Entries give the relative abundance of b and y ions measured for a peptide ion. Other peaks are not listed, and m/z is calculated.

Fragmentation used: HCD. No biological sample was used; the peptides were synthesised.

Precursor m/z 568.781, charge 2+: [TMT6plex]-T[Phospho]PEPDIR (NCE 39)
288.20 = 100% [y2], 175.12 = 15% [y1], 411.18 = 13% [b1], 726.38 = 10% [y6], 500.28 = 8% [y4],
849.36 = 4% [b5], 637.28 = 3% [b3]

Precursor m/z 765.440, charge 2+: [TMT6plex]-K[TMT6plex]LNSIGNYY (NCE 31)
593.37 = 100% [b7^2], 674.90 = 41% [b8^2], 536.35 = 23% [b6^2], 451.30 = 22% [b4^2], 507.84 = 20% [b5^2],
1185.74 = 13% [b7], 901.59 = 10% [b4], 1014.67 = 8% [b5], 1071.69 = 8% [b6], 345.14 = 7% [y2],
587.43 = 7% [b1], 814.56 = 6% [b3], 700.51 = 3% [b2], 182.08 = 2% [y1]

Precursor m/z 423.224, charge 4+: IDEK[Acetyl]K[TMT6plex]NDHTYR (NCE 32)
526.27 = 100% [y10^3], 487.93 = 20% [y9^3], 444.91 = 14% [y8^3], 581.81 = 13% [y7^2], 439.23 = 11% [y3],
175.12 = 10% [y1], 576.29 = 10% [y4], 288.65 = 6% [y4^2], 666.86 = 5% [y8^2], 691.32 = 5% [y5],
805.36 = 5% [y6], 229.12 = 4% [b2], 388.21 = 4% [y7^3], 338.18 = 3% [y2], 346.16 = 3% [y5^2],
403.18 = 3% [y6^2], 417.89 = 2% [b8^3]

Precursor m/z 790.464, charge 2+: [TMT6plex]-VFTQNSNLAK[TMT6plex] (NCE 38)
329.24 = 100% [b1], 376.28 = 95% [y1], 447.31 = 54% [y2], 476.31 = 49% [b2], 577.35 = 28% [b3],
1020.53 = 25% [b7], 560.40 = 24% [y3], 705.41 = 23% [b4], 674.44 = 22% [y4], 761.47 = 22% [y5],
875.51 = 21% [y6], 1251.69 = 18% [y9], 819.46 = 16% [b5], 1104.62 = 12% [y8], 1204.65 = 11% [b9],
1003.57 = 10% [y7], 1133.62 = 10% [b8], 906.49 = 9% [b6]

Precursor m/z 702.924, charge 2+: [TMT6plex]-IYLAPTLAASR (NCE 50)
343.25 = 100% [b1], 506.32 = 71% [b2], 175.12 = 61% [y1], 619.40 = 45% [b3], 690.44 = 40% [b4],
262.15 = 13% [y2], 333.19 = 10% [y3], 404.23 = 10% [y4], 715.41 = 9% [y7], 517.31 = 6% [y5],
786.45 = 4% [y8], 888.54 = 4% [b6], 1062.59 = 3% [y10], 899.53 = 2% [y9]